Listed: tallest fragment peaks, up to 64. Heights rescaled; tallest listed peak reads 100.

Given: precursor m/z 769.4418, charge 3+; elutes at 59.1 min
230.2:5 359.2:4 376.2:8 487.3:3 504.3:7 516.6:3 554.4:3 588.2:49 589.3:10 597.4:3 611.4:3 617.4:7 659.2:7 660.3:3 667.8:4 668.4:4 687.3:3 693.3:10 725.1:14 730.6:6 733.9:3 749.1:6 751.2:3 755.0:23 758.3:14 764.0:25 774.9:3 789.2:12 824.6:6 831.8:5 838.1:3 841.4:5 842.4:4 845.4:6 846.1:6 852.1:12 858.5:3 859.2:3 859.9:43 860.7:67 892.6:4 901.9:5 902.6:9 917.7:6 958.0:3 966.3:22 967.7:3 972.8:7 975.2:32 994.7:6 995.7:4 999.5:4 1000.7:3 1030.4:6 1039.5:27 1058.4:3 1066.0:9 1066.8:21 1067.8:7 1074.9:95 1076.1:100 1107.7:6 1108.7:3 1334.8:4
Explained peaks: no ion series assigned
Suggested sequence: unknown
Neutral mass: 2305.304 Da

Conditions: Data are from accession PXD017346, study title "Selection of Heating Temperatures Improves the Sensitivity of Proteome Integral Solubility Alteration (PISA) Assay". Origin (species): Homo sapiens. Sample details: material: cell line lysate. Digestion was done with trypsin. Instrument = Orbitrap Fusion; fragmentation = CID. Fragment masses are of low resolution, good to about 0.5 m/z.